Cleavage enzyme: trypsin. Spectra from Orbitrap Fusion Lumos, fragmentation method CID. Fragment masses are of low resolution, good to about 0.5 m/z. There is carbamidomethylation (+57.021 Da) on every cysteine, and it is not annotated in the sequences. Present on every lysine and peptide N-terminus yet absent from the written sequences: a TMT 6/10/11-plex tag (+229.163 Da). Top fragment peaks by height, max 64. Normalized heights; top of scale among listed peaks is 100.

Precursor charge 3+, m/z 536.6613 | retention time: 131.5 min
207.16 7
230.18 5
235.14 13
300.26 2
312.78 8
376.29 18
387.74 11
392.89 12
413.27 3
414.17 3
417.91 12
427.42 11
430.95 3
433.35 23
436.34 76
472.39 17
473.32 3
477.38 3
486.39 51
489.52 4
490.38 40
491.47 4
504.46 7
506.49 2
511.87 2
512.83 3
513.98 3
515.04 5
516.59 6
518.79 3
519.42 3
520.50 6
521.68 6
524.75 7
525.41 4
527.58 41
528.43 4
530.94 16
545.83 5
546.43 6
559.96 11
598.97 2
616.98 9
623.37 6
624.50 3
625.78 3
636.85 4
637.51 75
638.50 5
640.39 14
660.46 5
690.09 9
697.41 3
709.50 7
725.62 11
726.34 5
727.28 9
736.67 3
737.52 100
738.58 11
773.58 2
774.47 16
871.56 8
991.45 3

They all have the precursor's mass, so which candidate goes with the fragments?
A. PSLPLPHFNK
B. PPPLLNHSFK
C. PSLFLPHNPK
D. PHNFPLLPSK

Answer A: PSLPLPHFNK. How many b and y ions does each candidate match? 14 for A, 4 for B, 5 for C and 5 for D.

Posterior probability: 99%
Matched peaks: y1 376.29 | y2 490.38 | y3 637.51 | y4 774.47 | y4^2 387.74 | y5 871.56 | y5^2 436.34 | b3 527.58 | b4^2 312.78 | b5 737.52 | b6^2 417.91 | b7^2 486.39 | b8^2 559.96 | b9^2 616.98 | y2-18 472.39 | precursor-18^3 530.94 | y2 M+1 491.47 | b3 M+1 528.43 | y3 M+1 638.50 | b5 M+1 738.58